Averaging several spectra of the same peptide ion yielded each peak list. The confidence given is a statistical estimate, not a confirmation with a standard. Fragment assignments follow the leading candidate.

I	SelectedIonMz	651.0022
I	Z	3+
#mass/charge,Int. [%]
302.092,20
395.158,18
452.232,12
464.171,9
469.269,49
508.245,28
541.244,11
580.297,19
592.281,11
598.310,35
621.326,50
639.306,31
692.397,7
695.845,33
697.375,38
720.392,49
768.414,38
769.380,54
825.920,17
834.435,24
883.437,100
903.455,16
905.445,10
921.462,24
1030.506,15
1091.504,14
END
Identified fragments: 395.158 [b4]; 452.232 [b9-H2O^2]; 464.171 [int(NSFD)]; 469.269 [y5]; 508.245 [b5]; 580.297 [y6-H2O]; 592.281 [b11^2]; 598.310 [y6]; 621.326 [b6]; 692.397 [a7]; 697.375 [y7]; 720.392 [b7]; 768.414 [y8]; 834.435 [b8]; 883.437 [y9]; 903.455 [b9-H2O]; 921.462 [b9]; 1030.506 [y10]
Match: DAHAILVNSFDAVEPGPAK
Estimated confidence: 0.99
Molecular formula: C87H135N23O28
Calculated mass: 1949.9847 Da
Residues whose order the peaks leave open: D1-A4, P15-K19

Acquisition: The origin of the sample is Zea mays. Fragmentation by CID.